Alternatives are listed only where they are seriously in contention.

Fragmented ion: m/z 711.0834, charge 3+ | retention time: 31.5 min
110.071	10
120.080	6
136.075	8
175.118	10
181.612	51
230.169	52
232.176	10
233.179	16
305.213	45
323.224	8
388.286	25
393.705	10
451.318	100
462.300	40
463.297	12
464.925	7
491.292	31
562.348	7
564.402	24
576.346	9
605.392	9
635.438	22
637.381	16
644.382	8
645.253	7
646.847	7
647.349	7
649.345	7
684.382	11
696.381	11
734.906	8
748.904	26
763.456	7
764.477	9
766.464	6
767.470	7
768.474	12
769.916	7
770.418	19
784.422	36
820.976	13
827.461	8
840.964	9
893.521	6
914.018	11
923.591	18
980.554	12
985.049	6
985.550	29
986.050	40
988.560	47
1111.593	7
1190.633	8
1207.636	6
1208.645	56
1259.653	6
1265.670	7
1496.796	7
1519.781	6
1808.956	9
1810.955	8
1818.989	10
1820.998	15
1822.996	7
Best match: (tmtpro)-WK(tmtpro)PMSEEAIK(tmtpro)
Probability correct: 99%
PTMs: a TMTpro tag on the N-terminus, a TMTpro tag on K2 and a TMTpro tag on K10
Mass error: -2.1 ppm
Intensity explained: 47%
Organism: Homo sapiens
Residues whose order the peaks leave open: none
What each peak is:
110.071	10 [?]
120.080	6 [?]
136.075	8 [?]
175.118	10 [?]
181.612	51 [?]
230.169	52 [?]
232.176	10 [?]
233.179	16 [?]
305.213	45 [intact tag]
323.224	8 [?]
388.286	25 [?]
393.705	10 [?]
451.318	100 [y1]
462.300	40 [b2^2]
463.297	12 [a1]
464.925	7 [?]
491.292	31 [b1]
562.348	7 [?]
564.402	24 [y2]
576.346	9 [b4^2]
605.392	9 [?]
635.438	22 [y3]
637.381	16 [?]
644.382	8 [?]
645.253	7 [PMSEEA internal]
646.847	7 [?]
647.349	7 [?]
649.345	7 [?]
684.382	11 [b6^2]
696.381	11 [?]
734.906	8 [?]
748.904	26 [b7^2]
763.456	7 [?]
764.477	9 [y4]
766.464	6 [?]
767.470	7 [?]
768.474	12 [?]
769.916	7 [?]
770.418	19 [?]
784.422	36 [b8^2]
820.976	13 [y9^2]
827.461	8 [?]
840.964	9 [b9^2]
893.521	6 [y5]
914.018	11 [?]
923.591	18 [b2]
980.554	12 [y6]
985.049	6 [?]
985.550	29 [?]
986.050	40 [?]
988.560	47 [?]
1111.593	7 [y7]
1190.633	8 [y8-H2O]
1207.636	6 [?]
1208.645	56 [y8]
1259.653	6 [?]
1265.670	7 [?]
1496.796	7 [b7]
1519.781	6 [?]
1808.956	9 [?]
1810.955	8 [?]
1818.989	10 [?]
1820.998	15 [?]
1822.996	7 [?]

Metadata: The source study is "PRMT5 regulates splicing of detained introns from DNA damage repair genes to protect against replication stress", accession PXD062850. The sample comes from Homo sapiens. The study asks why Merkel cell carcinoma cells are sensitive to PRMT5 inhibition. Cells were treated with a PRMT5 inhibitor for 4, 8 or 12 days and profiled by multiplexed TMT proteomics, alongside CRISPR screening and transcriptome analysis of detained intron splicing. Conditions of this sample: material: Merkel cell carcinoma cells. The peptides result from digestion with trypsin. Fragmentation was carried out by HCD, with Orbitrap Eclipse as the instrument.